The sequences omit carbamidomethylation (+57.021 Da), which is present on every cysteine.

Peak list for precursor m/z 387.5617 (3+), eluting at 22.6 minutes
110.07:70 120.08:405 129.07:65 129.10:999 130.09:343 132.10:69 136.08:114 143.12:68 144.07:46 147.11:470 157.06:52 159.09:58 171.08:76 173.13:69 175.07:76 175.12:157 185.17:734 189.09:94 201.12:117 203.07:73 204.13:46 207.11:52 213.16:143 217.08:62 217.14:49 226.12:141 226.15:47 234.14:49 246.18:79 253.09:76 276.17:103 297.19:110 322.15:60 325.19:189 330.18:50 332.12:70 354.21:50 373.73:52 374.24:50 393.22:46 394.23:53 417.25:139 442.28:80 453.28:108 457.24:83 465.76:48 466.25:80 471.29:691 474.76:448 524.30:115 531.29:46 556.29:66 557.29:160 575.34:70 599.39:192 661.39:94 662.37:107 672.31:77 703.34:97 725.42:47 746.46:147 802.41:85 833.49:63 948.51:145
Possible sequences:
1. IVN[Deamidated]SFKPGAVK (confidence 0.99)
Theoretical neutral mass: 1159.6601 Da
Matched intensity: 68%
Protein: Myophilin-like isoform X1 (LOC116302598, A0A6P8IMJ4)
Position in protein: 68-78
Residues the ladder does not order: G8-A9
Marked peaks: y1-H2O = 129.10, a2 = 185.17, y5 = 471.29, y1 = 147.11, y9++ = 474.76, Imm-F = 120.08, y1-NH3 = 130.09, y6 = 599.39, int. PGAV = 325.19, y7 = 746.46, y9 = 948.51, b2 = 213.16, int. PGA = 226.12, y8++ = 417.25, y10++ = 524.30, int. FK = 276.17, y9-NH3++ = 466.25, y2 = 246.18, int. N[Deamidated]S-CO = 175.07, int. N[Deamidated]S = 203.07, int. GA = 129.07, y8 = 833.49, y7++ = 373.73, int. KPGA = 354.21, y4 = 374.24, y9-H2O++ = 465.76, int. KP = 226.15

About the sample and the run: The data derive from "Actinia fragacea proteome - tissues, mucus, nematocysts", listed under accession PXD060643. Material from Actinia fragacea was analysed. Sample conditions: extract: SDT buffer protein extract, trypsin digest. Digestion was done with trypsin. Mass spectrometer Q Exactive HF, fragmentation HCD.